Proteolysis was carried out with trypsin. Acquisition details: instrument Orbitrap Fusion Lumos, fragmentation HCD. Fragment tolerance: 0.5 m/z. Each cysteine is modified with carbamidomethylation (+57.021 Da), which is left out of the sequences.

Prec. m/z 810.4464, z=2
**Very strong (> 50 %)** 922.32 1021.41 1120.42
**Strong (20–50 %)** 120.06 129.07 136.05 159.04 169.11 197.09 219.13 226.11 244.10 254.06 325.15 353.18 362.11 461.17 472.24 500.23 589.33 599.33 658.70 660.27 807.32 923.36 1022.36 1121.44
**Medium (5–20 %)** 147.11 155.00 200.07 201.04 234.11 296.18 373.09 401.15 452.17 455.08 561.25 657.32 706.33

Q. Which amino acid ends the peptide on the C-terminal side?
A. Residue: lysine (K).

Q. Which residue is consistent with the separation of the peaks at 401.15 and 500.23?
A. The spacing comes out at 99.08. That corresponds to valine (V), residue mass 99.07.

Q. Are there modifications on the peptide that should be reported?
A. Negative.

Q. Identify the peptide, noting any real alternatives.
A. VFGPVVVDFAQVQSK
ID confidence: 99%

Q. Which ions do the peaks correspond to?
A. 120.06: imm F; 129.07: y(1)-H2O; 147.11: y(1); 219.13: a(2); 234.11: y(2); 362.11: y(3); 373.09: a(4); 401.15: b(4); 461.17: y(4); 472.24: a(5); 500.23: b(5); 561.25: y(10)^2; 589.33: y(5); 599.33: b(6); 658.70: y(12)^2; 660.27: y(6); 807.32: y(7); 922.32: y(8); 923.36: y(8) iso1; 1021.41: y(9); 1022.36: y(9) iso1; 1120.42: y(10); 1121.44: y(10) iso1

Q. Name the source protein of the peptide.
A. Dynein heavy chain, cytoplasmic (A0A913YV47), residues 1106 to 1120; number of other genes with the same peptide: 1.